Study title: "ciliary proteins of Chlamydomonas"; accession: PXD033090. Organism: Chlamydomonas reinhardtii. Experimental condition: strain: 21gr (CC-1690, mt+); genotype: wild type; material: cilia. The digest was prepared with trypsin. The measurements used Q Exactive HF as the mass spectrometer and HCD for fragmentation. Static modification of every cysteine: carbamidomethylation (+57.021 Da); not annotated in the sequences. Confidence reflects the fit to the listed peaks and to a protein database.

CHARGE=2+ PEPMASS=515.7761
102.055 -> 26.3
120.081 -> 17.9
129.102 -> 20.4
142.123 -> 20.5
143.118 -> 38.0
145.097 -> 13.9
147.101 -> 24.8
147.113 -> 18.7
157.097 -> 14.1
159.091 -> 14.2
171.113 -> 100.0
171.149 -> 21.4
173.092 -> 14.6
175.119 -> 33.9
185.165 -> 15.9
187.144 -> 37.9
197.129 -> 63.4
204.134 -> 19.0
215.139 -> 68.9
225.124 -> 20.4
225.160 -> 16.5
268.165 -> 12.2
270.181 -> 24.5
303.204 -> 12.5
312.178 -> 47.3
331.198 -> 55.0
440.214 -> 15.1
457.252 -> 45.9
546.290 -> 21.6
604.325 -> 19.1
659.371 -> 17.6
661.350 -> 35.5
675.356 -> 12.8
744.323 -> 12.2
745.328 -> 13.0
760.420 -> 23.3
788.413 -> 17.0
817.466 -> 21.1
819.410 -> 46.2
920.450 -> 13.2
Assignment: ELELTNPSK (prob. 99%)
Formula: C44H75N11O17
Calculated mass: 1029.5342 Da
Mass error: +3.3 ppm
Bonds covered: 5 of 8
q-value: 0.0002
Species: Chlamydomonas reinhardtii
Order not fixed by the main ion series: E1-L2, T5-N6, P7-S8
Peak identities:
147.11 y1
331.20 y3
546.29 y5
659.37 y6
788.41 y7
129.10 y1-H2O
225.12 b2-H2O
102.06 a1
215.14 a2